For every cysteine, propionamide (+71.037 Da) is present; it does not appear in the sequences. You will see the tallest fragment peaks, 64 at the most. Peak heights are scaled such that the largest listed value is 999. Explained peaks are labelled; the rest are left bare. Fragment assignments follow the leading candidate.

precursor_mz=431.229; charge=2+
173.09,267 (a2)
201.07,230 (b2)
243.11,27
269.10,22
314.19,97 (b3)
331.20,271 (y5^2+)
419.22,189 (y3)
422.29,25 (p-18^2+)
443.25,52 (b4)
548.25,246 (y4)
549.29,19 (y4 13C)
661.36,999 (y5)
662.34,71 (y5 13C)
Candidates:
1. SIIEPM[Oxidation]R: secure
Modified residues: oxidation on M6
Monoisotopic mass: 860.4426 Da
Bonds covered: 3 of 6
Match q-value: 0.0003
Protein: Oxidative stress glutamate synthase (CD630_08280, Q18A21)

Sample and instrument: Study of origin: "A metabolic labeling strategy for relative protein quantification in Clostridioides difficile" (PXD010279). Species sampled: Clostridioides difficile 630. Recorded for this sample: strain: 630Δerm; material: cells; extract: cytosolic protein fraction; medium: brain heart infusion (BHI) complex medium; time: late exponential phase; internal standard: 15N-labelled cells grown on 15N-CDCM. Digestion of the proteins employed trypsin. The mass spectrometer used was LTQ Orbitrap Velos, with CID as the fragmentation method. Fragment masses are of low resolution, good to about 0.5 m/z.